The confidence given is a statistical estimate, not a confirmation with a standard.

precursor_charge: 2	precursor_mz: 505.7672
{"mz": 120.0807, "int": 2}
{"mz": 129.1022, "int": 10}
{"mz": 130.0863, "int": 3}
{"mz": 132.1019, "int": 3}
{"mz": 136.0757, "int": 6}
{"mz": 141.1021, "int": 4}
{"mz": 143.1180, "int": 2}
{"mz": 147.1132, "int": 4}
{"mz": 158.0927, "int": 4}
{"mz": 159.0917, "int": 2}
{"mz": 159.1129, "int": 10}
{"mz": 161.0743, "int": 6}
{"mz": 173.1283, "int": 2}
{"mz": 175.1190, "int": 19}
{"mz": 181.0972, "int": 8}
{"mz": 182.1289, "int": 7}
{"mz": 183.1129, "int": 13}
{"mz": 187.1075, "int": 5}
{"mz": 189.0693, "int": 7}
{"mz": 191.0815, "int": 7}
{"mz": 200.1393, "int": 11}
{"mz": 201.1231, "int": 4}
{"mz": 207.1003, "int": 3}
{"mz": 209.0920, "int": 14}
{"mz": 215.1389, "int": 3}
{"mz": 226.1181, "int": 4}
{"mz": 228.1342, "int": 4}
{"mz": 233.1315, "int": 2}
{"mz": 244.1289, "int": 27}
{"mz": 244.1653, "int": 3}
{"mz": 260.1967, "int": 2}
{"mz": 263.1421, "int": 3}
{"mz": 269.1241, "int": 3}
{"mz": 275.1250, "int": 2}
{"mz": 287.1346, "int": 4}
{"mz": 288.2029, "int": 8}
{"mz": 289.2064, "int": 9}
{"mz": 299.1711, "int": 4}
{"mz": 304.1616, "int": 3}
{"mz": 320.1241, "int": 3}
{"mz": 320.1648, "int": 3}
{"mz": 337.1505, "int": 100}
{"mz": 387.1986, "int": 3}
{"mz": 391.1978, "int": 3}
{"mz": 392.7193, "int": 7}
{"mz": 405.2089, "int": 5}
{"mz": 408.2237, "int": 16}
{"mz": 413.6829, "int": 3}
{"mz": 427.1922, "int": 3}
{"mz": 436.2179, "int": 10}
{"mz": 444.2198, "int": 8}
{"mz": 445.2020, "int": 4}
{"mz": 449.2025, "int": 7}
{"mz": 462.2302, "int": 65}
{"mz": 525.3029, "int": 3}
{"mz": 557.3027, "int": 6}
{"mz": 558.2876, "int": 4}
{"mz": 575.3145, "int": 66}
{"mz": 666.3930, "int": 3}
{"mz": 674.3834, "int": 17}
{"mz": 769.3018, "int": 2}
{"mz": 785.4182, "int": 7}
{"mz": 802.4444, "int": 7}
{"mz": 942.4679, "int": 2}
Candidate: [-17.0265]-QPQVLGTER (prob. 0.99)
Modifications: cyclisation to pyroglutamate on the N-terminus
Formula: C43H71N13O15
Theoretical neutral mass: 1009.5193 Da
Backbone bonds with an ion: 7 of 8
Protein match: Apolipoprotein B receptor (APOBR, Q0VD83)
Observed mass: 1009.520 Da
Peaks accounted for:
158.0927,y1-NH3+
175.1190,y1+
181.0972,a2+
191.0815,b2-H2O+
200.1393,int(QV-CO)
209.0920,b2+
226.1181,int(PQ)
228.1342,int(QV)
287.1346,y2-NH3+
304.1616,y2+
320.1241,b3-NH3+
337.1505,b3+
387.1986,y3-H2O+
392.7193,y7-H2O++
405.2089,y3+
408.2237,a4+
436.2179,b4+
444.2198,y4-H2O+
445.2020,y4-NH3+
462.2302,y4+
557.3027,y5-H2O+
558.2876,y5-NH3+
575.3145,y5+
674.3834,y6+
785.4182,y7-NH3+
802.4444,y7+

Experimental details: Derived from Homo sapiens. Sample details: clinical group: histologically normal; time: adult; material: monocytes; extract: basic reversed-phase peptide fractionation; method: basic reversed-phase fractionation, LTQ Orbitrap Elite; fraction: 22. The digesting enzyme was trypsin. Note that fragmentation was by HCD.